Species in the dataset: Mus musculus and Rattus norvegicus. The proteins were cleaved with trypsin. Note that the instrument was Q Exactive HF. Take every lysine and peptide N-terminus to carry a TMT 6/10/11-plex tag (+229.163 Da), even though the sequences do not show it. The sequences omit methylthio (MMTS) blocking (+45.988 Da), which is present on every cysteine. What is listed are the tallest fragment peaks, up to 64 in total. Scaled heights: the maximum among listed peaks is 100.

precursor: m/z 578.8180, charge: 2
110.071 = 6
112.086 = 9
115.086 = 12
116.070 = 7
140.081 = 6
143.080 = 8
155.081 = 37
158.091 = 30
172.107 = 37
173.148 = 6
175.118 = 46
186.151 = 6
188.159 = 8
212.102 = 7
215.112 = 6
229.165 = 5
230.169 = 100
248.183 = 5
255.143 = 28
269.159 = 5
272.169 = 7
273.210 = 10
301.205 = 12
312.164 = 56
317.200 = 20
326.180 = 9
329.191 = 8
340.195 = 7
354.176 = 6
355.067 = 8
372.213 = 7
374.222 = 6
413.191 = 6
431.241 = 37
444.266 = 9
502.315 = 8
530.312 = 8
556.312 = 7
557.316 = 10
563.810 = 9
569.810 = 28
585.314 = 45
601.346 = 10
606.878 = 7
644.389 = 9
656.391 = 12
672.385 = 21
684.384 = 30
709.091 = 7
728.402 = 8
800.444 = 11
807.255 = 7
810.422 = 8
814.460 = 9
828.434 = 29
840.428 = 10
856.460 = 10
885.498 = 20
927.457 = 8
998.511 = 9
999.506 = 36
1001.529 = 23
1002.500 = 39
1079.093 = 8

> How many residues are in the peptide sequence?
Residues: 11.

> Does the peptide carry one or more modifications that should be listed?
Negative.

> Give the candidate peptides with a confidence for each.
SGGPGVGSPGR
Confidence: 90%

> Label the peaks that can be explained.
112.086 → R-NH3 immonium
158.091 → y1-NH3
175.118 → y1
212.102 → int. GGP
215.112 → y2-NH3
230.169 → intact tag
312.164 → y3-NH3
317.200 → b1
329.191 → y3
374.222 → b2
431.241 → b3
569.810 → p-H2O²⁺
585.314 → b5
656.391 → a6
684.384 → b6
800.444 → a8
810.422 → b8-H2O
828.434 → b8
840.428 → y10

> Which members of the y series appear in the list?
y1, y3 and y10.

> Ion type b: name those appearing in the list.
b1, b2, b3, b5, b6 and b8.

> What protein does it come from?
Rho guanine nucleotide exchange factor 25 (Arhgef25, Q6P720, Rattus norvegicus), residues 499 to 509.

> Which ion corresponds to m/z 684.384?
m/z: 684.384 | Ion: b6 | Description: the first 6 residues (SGGPGV), charge 1+